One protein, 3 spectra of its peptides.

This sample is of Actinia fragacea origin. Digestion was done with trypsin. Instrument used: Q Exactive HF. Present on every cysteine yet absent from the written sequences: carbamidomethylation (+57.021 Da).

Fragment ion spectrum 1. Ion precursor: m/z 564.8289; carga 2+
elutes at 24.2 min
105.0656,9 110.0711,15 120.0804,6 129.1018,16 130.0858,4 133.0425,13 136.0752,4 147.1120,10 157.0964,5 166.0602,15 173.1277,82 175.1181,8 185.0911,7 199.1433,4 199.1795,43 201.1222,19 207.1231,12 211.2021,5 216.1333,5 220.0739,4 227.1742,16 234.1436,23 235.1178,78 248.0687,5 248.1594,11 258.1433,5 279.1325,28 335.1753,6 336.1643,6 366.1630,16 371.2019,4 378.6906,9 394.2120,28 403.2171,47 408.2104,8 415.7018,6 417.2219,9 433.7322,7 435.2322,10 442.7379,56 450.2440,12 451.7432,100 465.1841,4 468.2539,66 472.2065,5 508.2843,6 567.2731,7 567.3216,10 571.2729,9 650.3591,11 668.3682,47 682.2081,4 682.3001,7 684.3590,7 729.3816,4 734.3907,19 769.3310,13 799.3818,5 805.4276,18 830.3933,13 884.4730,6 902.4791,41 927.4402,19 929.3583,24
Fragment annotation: y1 (147.11); y2 (234.14); y3 (371.20); y4 (468.25); y5 (567.32); y6 (668.37); y7 (805.43); y7++ (403.22); y8 (902.48); y8++ (451.74); y9++ (508.28); b2 (227.17); y1-H2O (129.10); y1-NH3 (130.09); y2-H2O (216.13); y4-H2O (450.24); y6-H2O (650.36); y7-H2O++ (394.21); y8-H2O (884.47); y8-H2O++ (442.74); a2 (199.18); internal TV-CO (173.13); internal TV (201.12); internal PH-CO (207.12); internal PH (235.12); internal PHT (336.16); internal PHTV (435.23); Imm-H (110.07)
Match: ILPHTVPHSK [0.99]

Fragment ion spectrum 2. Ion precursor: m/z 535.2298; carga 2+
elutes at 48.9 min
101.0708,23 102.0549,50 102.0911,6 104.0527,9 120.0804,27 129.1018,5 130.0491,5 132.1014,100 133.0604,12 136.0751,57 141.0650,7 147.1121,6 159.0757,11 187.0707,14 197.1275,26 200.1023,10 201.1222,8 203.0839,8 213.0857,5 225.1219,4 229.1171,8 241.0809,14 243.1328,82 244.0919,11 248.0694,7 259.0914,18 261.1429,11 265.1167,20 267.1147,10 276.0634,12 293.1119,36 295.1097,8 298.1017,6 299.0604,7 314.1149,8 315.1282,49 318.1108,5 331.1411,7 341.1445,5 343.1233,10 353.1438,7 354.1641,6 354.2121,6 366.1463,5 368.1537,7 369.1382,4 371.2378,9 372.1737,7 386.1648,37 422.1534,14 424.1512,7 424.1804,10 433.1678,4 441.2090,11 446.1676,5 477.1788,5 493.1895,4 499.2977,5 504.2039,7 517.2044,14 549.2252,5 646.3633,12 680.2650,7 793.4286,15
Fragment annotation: y1 (132.10); y2 (261.14); b2 (187.07); b3 (315.13); b4 (386.16); b5 (517.20); b6 (680.27); y2-H2O (243.13); y3-H2O (372.17); b3-NH3 (298.10); b4-H2O (368.15); b4-NH3 (369.14); a2 (159.08); internal QA (200.10); internal AM (203.08); internal EE-H2O (241.08); internal DQ (244.09); internal EE (259.09); internal YE-CO (265.12); internal MY-CO (267.11); internal YE (293.11); internal MY (295.11); internal QAM (331.14); internal AMY (366.15); internal YEE (422.15); internal MYE (424.15); internal DQAM (446.17); Imm-Q (101.07); Imm-E (102.05); Imm-M (104.05); Imm-Y (136.08)
Match: ADQAMYEEL [0.99]

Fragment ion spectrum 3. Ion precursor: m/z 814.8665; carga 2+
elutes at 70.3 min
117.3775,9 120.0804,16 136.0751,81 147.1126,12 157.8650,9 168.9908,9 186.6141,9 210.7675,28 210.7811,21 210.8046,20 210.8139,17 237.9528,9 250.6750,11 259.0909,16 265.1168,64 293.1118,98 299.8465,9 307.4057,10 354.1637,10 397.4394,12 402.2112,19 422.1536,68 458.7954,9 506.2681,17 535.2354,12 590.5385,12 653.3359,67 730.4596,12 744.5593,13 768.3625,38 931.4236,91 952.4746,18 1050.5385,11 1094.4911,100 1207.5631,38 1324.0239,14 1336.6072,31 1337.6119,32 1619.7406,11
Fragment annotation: y4 (506.27); y5 (653.34); y6 (768.36); y7 (931.42); y8 (1094.49); y9 (1207.56); y10 (1336.61); b2 (293.11); b3 (422.15); b4 (535.24); y3-NH3 (402.21); a2 (265.12); internal EE (259.09); Imm-F (120.08); Imm-Y (136.08); y10 isotope (1337.61)
Match: YEELYYDFSPFR [0.99]

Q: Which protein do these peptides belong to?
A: DELTA-actitoxin-Afr1c (A0A515MEN7).

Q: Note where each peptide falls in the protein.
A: ILPHTVPHSK (60-69), ADQAMYEEL (128-136), YEELYYDFSPFR (133-144).

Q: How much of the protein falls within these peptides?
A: 27 of 179 residues (15%).